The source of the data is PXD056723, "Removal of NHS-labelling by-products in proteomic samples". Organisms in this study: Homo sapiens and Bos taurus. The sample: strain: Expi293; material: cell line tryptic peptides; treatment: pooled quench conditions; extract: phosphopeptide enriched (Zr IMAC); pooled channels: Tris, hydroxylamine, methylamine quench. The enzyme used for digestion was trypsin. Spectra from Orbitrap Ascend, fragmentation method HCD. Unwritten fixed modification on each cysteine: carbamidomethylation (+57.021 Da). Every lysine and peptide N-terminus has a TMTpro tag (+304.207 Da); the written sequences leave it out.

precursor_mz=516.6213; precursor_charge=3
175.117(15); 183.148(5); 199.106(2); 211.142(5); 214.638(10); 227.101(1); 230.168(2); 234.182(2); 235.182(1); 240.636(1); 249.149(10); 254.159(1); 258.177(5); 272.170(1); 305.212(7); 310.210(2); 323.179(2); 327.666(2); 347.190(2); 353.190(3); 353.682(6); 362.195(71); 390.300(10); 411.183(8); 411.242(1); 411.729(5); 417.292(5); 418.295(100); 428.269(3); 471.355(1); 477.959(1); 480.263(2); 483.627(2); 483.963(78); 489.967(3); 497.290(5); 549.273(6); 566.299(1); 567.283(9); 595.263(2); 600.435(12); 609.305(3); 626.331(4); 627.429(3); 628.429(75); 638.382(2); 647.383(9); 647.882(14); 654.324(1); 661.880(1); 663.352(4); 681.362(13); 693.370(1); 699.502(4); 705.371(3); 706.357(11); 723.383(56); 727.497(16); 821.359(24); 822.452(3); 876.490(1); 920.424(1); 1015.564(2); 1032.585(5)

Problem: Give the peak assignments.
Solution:
y1+ +R	175.117
y3+ +PR	428.269
y3++	214.638
y4+ +S(ph)	595.263
y6+ +PE	821.359
y6++	411.183
y7+ +V	920.424
b1+ +L	418.295
b3+ +PL	628.429
b4+ +V	727.497
y3-NH3+	411.242
y4-H3PO4+	497.290
y4-H3PO4++	249.149
y5-H3PO4+	626.331
y6-H3PO4+	723.383
y6-H3PO4++	362.195
y7-H3PO4+	822.452
y7-H3PO4++	411.729
y9-H3PO4+	1032.585
b9-H3PO4++	638.382
a1+	390.300
a3+	600.435
a4+	699.502
parent-H3PO4+++	483.963
int(PL-CO)	183.148
int(PE-CO)	199.106
int(PL)	211.142
int(PE)	227.101
int(PR)	254.159
int(PLV)	310.210
cleaved tag	305.212

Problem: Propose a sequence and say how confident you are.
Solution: LPLVPES(ph)PRR
Chance of being right: 99%